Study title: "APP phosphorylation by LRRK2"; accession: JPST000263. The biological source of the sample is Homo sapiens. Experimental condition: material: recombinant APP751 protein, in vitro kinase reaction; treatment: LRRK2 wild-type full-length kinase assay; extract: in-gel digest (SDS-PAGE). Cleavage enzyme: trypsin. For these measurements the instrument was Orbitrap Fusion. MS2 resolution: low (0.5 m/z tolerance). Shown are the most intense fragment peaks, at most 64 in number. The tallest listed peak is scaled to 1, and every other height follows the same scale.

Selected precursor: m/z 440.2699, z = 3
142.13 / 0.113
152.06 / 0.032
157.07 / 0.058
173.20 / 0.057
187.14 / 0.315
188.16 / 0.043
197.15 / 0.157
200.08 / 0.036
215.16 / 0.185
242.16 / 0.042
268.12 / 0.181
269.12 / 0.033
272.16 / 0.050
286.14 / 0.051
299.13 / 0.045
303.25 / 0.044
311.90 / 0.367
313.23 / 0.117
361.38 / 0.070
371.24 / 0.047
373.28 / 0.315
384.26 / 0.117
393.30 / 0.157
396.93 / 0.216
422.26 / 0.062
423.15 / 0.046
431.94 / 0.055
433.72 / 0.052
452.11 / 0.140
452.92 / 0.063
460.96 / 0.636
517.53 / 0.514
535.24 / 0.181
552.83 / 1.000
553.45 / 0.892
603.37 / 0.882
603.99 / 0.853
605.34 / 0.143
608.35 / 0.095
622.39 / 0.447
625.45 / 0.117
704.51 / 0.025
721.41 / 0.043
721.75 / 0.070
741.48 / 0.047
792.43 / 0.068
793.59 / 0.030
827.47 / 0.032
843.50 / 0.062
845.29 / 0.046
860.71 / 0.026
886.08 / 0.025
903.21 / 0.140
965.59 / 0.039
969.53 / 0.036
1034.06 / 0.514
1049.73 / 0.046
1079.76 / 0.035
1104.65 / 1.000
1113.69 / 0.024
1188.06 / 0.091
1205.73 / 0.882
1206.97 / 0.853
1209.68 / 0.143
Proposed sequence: ITALQAVPPRPR
Reliability: very high, 99%
Other possibilities: none
Chemical formula: C59H103N19O15
Precursor error: -0.2 ppm
Explained intensity: 55%
Cleavages seen: 8 of 11
From protein: Amyloid-beta precursor protein (APP, P05067)
Position in protein: 477-488
Taxon: Homo sapiens
Measured neutral mass: 1317.788 Da
Stretches of unproven order: P8-R10, P11-R12
What each peak is: 552.83 y10++, 1104.65 y10, 603.37 y11++, 1205.73 y11, 460.96 y8++, 517.53 y9++, 622.39 y5, 311.90 y5++, 187.14 a2, 396.93 y7++, 215.16 b2, 268.12 b3-H2O, 197.15 b2-H2O, 605.34 y5-NH3, 361.38 y6++, 792.43 y7, 157.07 y1-H2O, 286.14 b3, 272.16 y2, 371.24 a4, 721.41 y6, 793.59 y7 iso1